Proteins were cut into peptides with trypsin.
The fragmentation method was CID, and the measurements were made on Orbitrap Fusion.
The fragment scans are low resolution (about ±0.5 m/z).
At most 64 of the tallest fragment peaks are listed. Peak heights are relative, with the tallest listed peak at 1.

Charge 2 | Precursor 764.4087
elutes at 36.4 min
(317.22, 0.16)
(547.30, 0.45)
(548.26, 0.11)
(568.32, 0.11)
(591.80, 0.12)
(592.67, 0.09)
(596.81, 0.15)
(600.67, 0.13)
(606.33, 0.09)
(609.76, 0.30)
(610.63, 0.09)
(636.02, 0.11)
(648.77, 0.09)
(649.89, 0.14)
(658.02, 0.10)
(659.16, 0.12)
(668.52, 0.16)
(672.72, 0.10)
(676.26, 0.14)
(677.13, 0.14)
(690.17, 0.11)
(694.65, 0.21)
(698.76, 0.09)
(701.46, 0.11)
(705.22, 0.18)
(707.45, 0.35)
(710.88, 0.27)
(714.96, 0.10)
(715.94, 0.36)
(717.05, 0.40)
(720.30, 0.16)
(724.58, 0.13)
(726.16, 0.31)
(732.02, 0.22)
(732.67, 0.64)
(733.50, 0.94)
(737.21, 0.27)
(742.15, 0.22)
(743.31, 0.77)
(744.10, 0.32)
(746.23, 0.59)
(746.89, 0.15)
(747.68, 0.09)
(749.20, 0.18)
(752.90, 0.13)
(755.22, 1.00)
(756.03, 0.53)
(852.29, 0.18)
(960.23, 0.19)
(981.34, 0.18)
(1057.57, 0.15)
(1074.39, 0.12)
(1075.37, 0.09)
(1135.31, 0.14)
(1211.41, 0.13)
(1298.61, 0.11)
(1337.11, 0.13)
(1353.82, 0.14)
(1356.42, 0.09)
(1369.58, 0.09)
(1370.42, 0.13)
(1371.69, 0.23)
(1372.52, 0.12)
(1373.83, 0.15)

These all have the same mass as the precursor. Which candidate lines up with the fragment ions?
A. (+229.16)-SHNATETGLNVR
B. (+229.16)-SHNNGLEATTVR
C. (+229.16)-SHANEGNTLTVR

Choice B ((+229.16)-SHNNGLEATTVR). Matches (b and y ions) = 9 for A, 12 for B and 6 for C.

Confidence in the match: secure, 99%
Peak annotations:
b(1) 317.22
y(5) 547.30
y(5) isotope 548.26
b(3) 568.32
y(11)^2 606.33
y(6)-NH3 659.16
y(6) 676.26
precursor-H2O^2 755.22
b(6) 852.29
y(9) 960.23
b(7) 981.34
y(10) 1074.39
y(10) isotope 1075.37
b(9)-H2O 1135.31
y(11) 1211.41